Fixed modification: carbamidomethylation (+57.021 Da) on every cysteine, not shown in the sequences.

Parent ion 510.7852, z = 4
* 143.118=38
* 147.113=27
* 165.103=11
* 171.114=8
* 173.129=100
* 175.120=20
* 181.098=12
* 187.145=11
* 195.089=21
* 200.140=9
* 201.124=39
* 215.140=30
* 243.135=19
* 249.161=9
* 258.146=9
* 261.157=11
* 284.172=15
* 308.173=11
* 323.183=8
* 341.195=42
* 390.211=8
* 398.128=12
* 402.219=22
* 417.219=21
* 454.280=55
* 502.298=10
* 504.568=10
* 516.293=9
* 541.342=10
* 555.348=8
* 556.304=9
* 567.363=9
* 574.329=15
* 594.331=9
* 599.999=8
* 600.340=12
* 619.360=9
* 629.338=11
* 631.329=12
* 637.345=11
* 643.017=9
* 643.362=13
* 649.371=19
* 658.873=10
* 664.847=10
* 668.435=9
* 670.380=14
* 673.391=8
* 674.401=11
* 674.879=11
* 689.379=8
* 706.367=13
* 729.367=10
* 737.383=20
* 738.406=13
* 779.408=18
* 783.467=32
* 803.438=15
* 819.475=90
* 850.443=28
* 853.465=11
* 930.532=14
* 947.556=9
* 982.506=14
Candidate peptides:
* IELK(me)GIDFKEDGNILGHK (75%)
* IELKGID(me)FKEDGNILGHK (5%)
Positional isomers that this scan does not fully resolve.
From protein: Green fluorescent protein (GFP, P42212)
Fragment annotation under the best match:
147.113 → y1
215.140 → a2
243.135 → b2
284.172 → y2
308.173 → int(LGH)
323.183 → y3-H2O
341.195 → y3
454.280 → y4
555.348 → b5
567.363 → y5
594.331 → b10^2
599.999 → y16^3
629.338 → y11^2
643.017 → y17^3
668.435 → b6
737.383 → b13^2
783.467 → b7
853.465 → y8
930.532 → b8
982.506 → y9

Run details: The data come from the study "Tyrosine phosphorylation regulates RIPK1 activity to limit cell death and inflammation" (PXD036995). Species of origin: Homo sapiens. Protease used: trypsin. MS instrument: Orbitrap Fusion | fragmentation: HCD.